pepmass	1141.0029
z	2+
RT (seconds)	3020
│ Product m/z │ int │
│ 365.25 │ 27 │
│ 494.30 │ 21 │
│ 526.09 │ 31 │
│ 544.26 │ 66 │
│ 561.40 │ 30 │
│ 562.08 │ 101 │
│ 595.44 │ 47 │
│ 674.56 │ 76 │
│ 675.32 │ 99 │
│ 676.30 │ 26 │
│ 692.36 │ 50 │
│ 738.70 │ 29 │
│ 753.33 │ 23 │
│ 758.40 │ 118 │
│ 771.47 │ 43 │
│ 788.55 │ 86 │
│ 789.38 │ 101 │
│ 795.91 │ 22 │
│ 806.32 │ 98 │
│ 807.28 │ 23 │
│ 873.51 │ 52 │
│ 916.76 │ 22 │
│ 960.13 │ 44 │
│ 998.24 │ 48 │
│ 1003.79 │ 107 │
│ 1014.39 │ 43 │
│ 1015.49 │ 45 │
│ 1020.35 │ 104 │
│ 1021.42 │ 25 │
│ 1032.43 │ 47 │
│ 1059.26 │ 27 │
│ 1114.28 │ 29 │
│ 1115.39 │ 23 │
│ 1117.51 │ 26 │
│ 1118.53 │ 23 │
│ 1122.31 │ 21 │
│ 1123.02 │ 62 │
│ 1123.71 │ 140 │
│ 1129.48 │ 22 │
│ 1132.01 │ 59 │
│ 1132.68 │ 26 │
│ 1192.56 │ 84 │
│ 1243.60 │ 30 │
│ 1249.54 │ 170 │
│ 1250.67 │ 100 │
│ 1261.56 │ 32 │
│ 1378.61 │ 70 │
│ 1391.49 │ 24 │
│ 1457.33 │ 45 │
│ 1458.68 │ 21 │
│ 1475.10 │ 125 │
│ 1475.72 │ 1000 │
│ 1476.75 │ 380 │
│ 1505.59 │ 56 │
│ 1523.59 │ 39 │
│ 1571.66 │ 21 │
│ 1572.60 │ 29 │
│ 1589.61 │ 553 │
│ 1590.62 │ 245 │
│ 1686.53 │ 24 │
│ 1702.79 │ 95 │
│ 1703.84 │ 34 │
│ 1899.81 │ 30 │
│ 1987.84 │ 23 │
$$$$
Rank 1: QFSSEINPEGGDFDYTEAFK
ID confidence: 99%
Molecular formula: C102H141N23O37
Explained intensity: 80%
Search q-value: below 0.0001
Order taken from the database: Q1-F2, S4-E5, G11-D12, A18-K20
Labelled peaks: y13 at 1475.72, y14 at 1589.61, y13 isotope at 1476.75, y14 isotope at 1590.62, y11 at 1249.54, y6 at 758.40, y18^2+ at 1003.79, y8 at 1020.35, b7-NH3 at 789.38, y11 isotope at 1250.67, b6-NH3 at 675.32, b7 at 806.32, y15 at 1702.79, b7-H2O at 788.55, y10 at 1192.56, y12 at 1378.61, precursor-H2O^2+ at 1132.01, b14-H2O at 1505.59, y7 at 873.51, b6 at 692.36, y5 at 595.44, b9 at 1032.43, b9-NH3 at 1015.49, y17^2+ at 960.13, b9-H2O at 1014.39, b14 at 1523.59, y15 isotope at 1703.84, b12 at 1261.56, b12-H2O at 1243.60, b17-NH3 at 1899.81, b5-H2O at 561.40, y14-NH3 at 1572.60, y3 at 365.25, y9-H2O at 1117.51, b6-NH3 isotope at 676.30, y8 isotope at 1021.42, b7 isotope at 807.28, b11-NH3 at 1129.48, y14-H2O at 1571.66, y4 at 494.30, y13-NH3 at 1458.68

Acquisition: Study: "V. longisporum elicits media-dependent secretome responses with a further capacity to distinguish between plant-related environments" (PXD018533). This one is from Verticillium longisporum. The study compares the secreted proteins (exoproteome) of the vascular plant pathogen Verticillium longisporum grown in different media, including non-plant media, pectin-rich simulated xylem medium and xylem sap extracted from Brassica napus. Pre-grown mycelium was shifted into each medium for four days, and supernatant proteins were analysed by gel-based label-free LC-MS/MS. The protease used was trypsin. Mass spectrometer LTQ Orbitrap Velos, fragmentation CID. Fragment m/z values are accurate only to about 0.5.